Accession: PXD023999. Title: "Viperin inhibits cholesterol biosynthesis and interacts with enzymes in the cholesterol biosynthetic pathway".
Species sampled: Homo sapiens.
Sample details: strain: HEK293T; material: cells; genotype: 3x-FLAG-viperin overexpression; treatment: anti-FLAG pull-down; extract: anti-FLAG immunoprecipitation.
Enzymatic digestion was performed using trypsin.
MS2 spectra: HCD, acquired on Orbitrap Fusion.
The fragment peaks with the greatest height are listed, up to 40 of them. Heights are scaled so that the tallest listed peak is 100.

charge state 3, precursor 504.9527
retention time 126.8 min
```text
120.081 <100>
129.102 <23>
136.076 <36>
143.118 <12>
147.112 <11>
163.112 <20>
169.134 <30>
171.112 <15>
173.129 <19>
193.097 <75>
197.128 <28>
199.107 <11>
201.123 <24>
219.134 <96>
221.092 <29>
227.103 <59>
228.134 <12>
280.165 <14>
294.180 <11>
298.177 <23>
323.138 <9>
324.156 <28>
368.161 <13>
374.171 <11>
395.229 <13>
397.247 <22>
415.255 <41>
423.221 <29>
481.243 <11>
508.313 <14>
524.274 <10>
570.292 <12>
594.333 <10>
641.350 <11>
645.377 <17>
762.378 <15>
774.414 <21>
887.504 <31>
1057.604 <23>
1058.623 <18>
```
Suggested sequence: LGGVEGILEHTLFK - confident
Elemental formula: C70H113N17O20; Error: +1.0 ppm; Bond coverage: 9 of 13; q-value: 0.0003; Protein match: Pre-mRNA-processing-splicing factor 8 (PRPF8, Q6P2Q9); Protein positions: 1478-1491; Protein's organism: Homo sapiens; Cleavage: one end was not made by the enzyme; Order taken from the database: L1-G2, V4-E5, G6-I7, T11-L12
Ion assignments:
```text
120.081 <100> <imm(F)>
129.102 <23> <y1-H2O>
136.076 <36> <none>
143.118 <12> <a2>
147.112 <11> <y1>
163.112 <20> <none>
169.134 <30> <none>
171.112 <15> <b2>
173.129 <19> <none>
193.097 <75> <none>
197.128 <28> <none>
199.107 <11> <none>
201.123 <24> <none>
219.134 <96> <none>
221.092 <29> <none>
227.103 <59> <none>
228.134 <12> <b3>
280.165 <14> <none>
294.180 <11> <y2>
298.177 <23> <none>
323.138 <9> <none>
324.156 <28> <none>
368.161 <13> <none>
374.171 <11> <none>
395.229 <13> <none>
397.247 <22> <none>
415.255 <41> <none>
423.221 <29> <none>
481.243 <11> <internal-LEHT>
508.313 <14> <y4>
524.274 <10> <none>
570.292 <12> <none>
594.333 <10> <none>
641.350 <11> <none>
645.377 <17> <y5>
762.378 <15> <none>
774.414 <21> <y6>
887.504 <31> <y7>
1057.604 <23> <y9>
1058.623 <18> <none>
```